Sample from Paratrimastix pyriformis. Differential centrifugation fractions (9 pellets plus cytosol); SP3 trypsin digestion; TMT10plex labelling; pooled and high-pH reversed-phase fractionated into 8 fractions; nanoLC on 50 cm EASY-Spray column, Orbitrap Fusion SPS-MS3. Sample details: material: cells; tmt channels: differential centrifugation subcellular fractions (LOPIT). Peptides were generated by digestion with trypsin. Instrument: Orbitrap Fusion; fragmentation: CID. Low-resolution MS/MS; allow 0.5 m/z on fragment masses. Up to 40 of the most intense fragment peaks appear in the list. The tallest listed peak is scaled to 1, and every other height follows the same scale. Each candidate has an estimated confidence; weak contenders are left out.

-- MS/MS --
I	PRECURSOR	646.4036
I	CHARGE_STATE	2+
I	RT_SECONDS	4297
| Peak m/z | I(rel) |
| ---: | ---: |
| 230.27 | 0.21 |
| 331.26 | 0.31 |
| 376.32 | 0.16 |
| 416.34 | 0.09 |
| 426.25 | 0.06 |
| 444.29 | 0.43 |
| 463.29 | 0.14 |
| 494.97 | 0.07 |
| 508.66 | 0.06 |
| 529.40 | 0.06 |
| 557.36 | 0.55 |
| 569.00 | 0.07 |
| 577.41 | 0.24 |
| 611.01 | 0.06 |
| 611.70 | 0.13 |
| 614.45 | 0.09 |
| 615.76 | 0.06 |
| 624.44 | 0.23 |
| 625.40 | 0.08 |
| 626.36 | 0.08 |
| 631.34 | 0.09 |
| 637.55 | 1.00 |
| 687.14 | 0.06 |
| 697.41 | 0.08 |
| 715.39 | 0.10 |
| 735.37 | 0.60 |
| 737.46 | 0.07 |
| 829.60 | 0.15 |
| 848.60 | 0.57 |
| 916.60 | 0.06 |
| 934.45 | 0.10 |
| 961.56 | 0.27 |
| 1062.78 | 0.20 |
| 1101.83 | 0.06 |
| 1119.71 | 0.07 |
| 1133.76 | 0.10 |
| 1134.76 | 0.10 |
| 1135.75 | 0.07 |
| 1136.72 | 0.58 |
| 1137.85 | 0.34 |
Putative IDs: {"[+229.1629]-TILSANSK[+229.1629]": "99%"}
PTMs: a TMT 6/10/11-plex tag on the N-terminus and a TMT 6/10/11-plex tag on K8
Molecular formula: C51[13C]8H104N12[15N]2O17
Matched intensity: 64%
Bond coverage: 6 of 7
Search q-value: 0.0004
Species: Paratrimastix pyriformis
Measured neutral mass: 1290.793 Da
Stretches of unproven order: S4-A5
Fragment matches: b1+ = 331.26 | y1+ = 376.32 | a2+ = 416.34 | b2-H2O+ = 426.25 | b2+ = 444.29 | y2+ = 463.29 | a3+ = 529.40 | b3+ = 557.36 | y3+ = 577.41 | b4-H2O+ = 626.36 | y4-NH3+ = 631.34 | prec-H2O++ = 637.55 | b5-H2O+ = 697.41 | b5+ = 715.39 | y5+ = 735.37 | b6+ = 829.60 | y6+ = 848.60 | b7+ = 916.60 | y7+ = 961.56